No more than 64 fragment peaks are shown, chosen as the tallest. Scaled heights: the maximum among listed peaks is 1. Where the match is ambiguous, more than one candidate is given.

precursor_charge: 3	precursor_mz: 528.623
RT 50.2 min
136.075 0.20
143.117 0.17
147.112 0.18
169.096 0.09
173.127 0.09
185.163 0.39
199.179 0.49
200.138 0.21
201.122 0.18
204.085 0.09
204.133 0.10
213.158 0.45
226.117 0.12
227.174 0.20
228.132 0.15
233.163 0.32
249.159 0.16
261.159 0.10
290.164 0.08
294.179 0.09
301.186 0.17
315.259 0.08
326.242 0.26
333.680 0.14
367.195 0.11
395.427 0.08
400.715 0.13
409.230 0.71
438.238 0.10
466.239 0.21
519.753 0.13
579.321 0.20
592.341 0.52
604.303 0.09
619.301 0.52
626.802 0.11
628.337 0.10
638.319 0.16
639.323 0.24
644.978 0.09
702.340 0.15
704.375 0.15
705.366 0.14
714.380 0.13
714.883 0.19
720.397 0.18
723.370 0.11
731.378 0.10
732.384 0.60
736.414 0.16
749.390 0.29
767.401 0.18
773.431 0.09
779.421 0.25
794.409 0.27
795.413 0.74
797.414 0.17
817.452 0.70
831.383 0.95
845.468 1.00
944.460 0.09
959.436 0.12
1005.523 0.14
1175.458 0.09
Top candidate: (+57.02)-VATHLSTPQGLQFK
Probability: 0.75
Other possibilities: none
Measured neutral mass: 1582.847 Da
Identified fragments:
y1 147.112
y2 294.179
y5 592.341
y6 720.397
y7 817.452
y7^2 409.230
y9 1005.523
y11^2 628.337
y13^2 714.380
b2 228.132
b4 466.239
b5 579.321
b5^2 290.164
b6^2 333.680
b7 767.401
y7-NH3^2 400.715
b7-H2O 749.390
a2 200.138
a3 301.186
y13^2+i 714.883

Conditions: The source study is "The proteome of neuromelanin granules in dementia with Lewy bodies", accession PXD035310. In terms of species, the sample is from Homo sapiens. Proteolysis was carried out with trypsin. Acquisition details: instrument Orbitrap Fusion Lumos, fragmentation HCD.